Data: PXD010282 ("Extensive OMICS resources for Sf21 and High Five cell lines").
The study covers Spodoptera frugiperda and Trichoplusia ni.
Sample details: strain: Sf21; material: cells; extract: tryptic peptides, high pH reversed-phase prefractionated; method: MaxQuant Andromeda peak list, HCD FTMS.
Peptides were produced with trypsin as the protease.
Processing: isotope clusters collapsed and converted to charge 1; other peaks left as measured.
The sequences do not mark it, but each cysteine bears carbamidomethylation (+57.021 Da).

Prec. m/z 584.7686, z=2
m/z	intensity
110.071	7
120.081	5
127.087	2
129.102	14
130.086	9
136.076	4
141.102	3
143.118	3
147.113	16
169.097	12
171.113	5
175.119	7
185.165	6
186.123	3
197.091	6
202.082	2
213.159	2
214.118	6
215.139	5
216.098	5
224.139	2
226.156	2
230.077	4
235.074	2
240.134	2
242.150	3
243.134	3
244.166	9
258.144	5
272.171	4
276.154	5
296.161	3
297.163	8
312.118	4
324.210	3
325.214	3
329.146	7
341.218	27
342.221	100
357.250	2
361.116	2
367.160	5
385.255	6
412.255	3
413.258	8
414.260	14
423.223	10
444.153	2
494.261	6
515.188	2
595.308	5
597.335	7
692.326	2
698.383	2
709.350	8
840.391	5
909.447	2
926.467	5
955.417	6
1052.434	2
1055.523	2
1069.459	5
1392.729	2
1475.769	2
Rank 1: VNDMNTAFEK
Confidence in the match: confident, 99%
Modifications: none | Calculated monoisotopic mass: 1167.5230 Da | Mass error: -0.3 ppm | Share of listed intensity explained: 30% | Bond coverage: 9 of 9 | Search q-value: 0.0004 | Protein: SFRICE_008873 (SFRICE_008873, A0A2H1VGV3) | Species: Spodoptera frugiperda
Assignments: 147.11 y1, 276.15 y2, 423.22 y3, 494.26 y4, 595.31 y5, 709.35 y6, 840.39 y7, 955.42 y8, 1069.46 y9, 214.12 b2, 329.15 b3, 129.10 y1-H2O, 130.09 y1-NH3, 258.14 y2-H2O, 692.33 y6-NH3, 1052.43 y9-NH3, 197.09 b2-NH3, 312.12 b3-NH3, 186.12 a2, 361.12 int. NDM, 120.08 imm(F)